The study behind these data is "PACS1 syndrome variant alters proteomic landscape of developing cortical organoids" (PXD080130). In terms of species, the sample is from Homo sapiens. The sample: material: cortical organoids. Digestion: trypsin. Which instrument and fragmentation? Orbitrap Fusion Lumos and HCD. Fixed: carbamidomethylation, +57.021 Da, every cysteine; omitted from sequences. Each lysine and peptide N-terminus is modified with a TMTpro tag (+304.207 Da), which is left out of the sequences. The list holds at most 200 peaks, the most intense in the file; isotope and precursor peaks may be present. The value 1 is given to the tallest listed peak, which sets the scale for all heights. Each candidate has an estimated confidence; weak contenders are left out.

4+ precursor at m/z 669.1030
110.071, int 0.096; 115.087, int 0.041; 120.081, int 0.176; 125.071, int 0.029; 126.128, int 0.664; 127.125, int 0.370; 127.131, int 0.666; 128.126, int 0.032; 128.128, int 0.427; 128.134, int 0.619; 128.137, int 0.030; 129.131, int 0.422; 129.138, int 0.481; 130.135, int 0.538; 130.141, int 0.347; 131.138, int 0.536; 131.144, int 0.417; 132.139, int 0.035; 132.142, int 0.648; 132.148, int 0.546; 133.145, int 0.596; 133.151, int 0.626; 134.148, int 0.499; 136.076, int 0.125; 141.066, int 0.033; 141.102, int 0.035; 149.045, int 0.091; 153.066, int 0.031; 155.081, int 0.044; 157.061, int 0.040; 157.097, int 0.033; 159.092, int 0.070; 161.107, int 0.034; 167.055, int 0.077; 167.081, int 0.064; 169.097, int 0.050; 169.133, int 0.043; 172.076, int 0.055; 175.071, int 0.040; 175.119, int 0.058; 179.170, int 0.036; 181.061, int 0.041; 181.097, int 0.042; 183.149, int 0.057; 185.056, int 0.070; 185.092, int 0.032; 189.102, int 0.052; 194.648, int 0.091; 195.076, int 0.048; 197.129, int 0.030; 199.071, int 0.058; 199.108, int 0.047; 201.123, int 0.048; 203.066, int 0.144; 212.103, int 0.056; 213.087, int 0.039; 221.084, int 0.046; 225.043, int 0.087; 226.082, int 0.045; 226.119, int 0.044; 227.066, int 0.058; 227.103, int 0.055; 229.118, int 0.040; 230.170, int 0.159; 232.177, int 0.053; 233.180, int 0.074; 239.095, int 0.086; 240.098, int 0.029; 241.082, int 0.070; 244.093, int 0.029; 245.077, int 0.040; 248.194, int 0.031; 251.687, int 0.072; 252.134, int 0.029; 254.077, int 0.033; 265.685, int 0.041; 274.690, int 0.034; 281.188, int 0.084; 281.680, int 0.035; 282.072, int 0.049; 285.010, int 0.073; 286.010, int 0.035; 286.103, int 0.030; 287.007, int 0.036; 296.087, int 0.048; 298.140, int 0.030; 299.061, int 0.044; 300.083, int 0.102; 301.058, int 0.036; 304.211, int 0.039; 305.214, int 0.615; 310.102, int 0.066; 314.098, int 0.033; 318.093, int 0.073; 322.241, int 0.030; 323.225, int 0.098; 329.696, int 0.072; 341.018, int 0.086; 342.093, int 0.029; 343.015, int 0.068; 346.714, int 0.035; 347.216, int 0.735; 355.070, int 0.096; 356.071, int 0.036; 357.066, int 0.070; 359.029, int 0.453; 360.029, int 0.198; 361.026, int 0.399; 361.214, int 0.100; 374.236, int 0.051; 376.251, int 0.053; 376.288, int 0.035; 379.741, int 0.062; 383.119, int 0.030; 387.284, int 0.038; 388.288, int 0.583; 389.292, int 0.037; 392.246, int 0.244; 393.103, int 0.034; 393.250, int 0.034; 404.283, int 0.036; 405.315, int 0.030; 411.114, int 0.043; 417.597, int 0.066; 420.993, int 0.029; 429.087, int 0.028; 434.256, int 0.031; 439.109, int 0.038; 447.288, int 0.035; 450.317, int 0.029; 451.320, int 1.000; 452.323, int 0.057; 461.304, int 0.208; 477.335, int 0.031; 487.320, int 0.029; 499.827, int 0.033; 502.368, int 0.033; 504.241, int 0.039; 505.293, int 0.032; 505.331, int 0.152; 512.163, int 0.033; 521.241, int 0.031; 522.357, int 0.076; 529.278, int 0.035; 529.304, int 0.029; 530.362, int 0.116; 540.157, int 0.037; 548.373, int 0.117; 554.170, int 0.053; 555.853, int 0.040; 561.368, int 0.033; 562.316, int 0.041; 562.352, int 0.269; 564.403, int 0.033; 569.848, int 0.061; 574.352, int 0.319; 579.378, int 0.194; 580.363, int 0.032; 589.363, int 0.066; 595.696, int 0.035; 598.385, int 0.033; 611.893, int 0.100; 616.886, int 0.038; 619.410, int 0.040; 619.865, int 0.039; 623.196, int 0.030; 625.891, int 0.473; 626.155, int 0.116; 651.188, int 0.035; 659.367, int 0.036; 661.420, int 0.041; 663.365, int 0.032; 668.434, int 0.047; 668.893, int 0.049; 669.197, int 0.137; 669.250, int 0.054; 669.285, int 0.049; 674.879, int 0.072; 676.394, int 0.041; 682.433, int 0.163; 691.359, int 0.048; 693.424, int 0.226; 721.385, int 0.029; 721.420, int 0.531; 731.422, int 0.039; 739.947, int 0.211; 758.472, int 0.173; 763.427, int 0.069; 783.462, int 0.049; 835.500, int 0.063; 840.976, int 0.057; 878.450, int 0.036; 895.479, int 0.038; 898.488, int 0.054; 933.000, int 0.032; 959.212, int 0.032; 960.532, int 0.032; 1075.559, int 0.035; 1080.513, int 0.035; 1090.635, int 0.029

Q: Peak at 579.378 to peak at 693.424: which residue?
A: The gap amounts to 114.046; the matching residue is asparagine (N) at residue mass 114.043.

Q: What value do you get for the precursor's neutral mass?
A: Applying (m/z − 1.00728) × 4 yields 2672.383 Da.

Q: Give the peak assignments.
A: 451.320 y1+, 579.378 y2+, 693.424 y3+, 347.216 y3++, 895.479 y5+, 392.246 b1+, 505.331 b2+, 674.879 b6++, 731.422 b7++, 561.368 y2-H2O+, 562.352 y2-NH3+, 281.680 y2-NH3++, 676.394 y3-NH3+, 763.427 y4-NH3+, 878.450 y5-NH3+, 1080.513 y7-NH3+, 487.320 b2-H2O+, 574.352 b3-H3PO4+, 721.420 b4-H3PO4+, 625.891 b6-H3PO4++, 682.433 b7-H3PO4++, 739.947 b8-H3PO4++, 783.462 b9-H3PO4++, 840.976 b10-H3PO4++, 898.488 b11-H3PO4++, 477.335 a2+, 175.071 int DS-CO, 185.056 int DS-H2O, 201.123 int LD-CO, 203.066 int DS, 229.118 int LD, 300.083 int DSD-H2O, 318.093 int DSD, 502.368 int PK-CO, 530.362 int PK, 661.420 int KLD, 758.472 int PKLD, 960.532 int PKLDSD, 120.081 imm. F, 305.214 tag ion, 126.128 tag reporter, 127.125 tag reporter, 127.131 tag reporter, 128.126 tag reporter, 128.128 tag reporter, 128.134 tag reporter, 128.137 tag reporter, 129.131 tag reporter, 129.138 tag reporter, 130.135 tag reporter, 130.141 tag reporter, 131.138 tag reporter, 131.144 tag reporter, 132.139 tag reporter, 132.142 tag reporter, 132.148 tag reporter, 133.145 tag reporter, 133.151 tag reporter, 134.148 tag reporter, 393.250 b1+ 13C, 452.323 y1+ 13C

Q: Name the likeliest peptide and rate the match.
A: SLS[+79.9663]FPKLDSDDSNQK
Assignment confidence: 0.99